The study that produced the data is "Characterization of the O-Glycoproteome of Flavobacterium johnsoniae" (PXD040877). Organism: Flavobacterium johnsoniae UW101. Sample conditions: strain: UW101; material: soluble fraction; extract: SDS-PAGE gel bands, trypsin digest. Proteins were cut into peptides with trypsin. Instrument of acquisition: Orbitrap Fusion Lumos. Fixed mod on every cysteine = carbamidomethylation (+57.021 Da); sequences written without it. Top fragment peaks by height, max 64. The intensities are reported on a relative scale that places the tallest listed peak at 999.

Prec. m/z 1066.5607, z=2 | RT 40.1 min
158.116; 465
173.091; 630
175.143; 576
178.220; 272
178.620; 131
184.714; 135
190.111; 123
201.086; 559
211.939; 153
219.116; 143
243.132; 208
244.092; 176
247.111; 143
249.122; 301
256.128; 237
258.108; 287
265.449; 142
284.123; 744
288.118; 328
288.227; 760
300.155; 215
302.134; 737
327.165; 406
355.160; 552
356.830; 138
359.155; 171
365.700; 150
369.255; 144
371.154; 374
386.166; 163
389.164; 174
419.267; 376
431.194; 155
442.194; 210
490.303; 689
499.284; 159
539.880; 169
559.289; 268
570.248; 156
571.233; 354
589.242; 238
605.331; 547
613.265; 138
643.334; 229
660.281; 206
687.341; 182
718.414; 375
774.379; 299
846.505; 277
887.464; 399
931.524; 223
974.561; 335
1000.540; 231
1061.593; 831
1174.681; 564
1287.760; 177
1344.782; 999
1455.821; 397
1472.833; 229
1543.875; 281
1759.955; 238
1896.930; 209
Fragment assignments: nothing assigned
Peptide candidates: none found
Neutral mass: 2131.107 Da